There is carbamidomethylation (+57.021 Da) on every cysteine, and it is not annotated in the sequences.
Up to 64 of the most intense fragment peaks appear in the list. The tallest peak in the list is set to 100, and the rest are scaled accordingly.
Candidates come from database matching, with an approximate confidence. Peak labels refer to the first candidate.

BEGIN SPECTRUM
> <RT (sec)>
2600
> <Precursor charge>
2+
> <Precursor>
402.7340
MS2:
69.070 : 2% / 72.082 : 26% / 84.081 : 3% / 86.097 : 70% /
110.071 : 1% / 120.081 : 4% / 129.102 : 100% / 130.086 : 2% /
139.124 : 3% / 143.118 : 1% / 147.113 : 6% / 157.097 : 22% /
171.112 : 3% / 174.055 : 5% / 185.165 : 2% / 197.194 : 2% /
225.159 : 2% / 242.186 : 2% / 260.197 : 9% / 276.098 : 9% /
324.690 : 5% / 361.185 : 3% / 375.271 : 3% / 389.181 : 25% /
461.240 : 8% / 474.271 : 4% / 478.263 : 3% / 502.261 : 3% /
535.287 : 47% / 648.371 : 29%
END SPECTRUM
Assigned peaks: 147.113 y1 +K | 260.197 y2 +L | 478.263 y3 +W(+31.99) | 535.287 y4 +G | 648.371 y5 +I | 324.690 y5(2+) | 157.097 b2 +GV | 130.086 y1-NH3 | 461.240 y3-NH3 | 129.102 a2 | 242.186 a3 | 143.118 int. IG-CO | 171.112 int. IG | 276.098 int. GW(+31.99) | 389.181 int. IGW(+31.99) | 72.082 imm. V | 84.081 imm. K-NH3 | 86.097 imm. L/I
Proposed peptides:
1. GVIGW(+31.99)LK, probability 90%
Modifications: dioxidation on W5 | Calculated monoisotopic mass: 803.4541 Da | Error: -0.9 ppm | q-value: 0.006 | Species: Sordaria macrospora | Observed mass: 803.453 Da | Residues the ladder does not order: G1-V2

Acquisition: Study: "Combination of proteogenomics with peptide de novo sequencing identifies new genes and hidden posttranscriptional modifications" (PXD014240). Derived from Sordaria macrospora. Conditions of this sample: strain: R19027 (wild type); genotype: wild type; genome: PRJNA391581; material: mycelium; time: 7 days; medium: BMM liquid medium; method: trypsin digestion, pH 8. The peptides come from proteins digested with trypsin.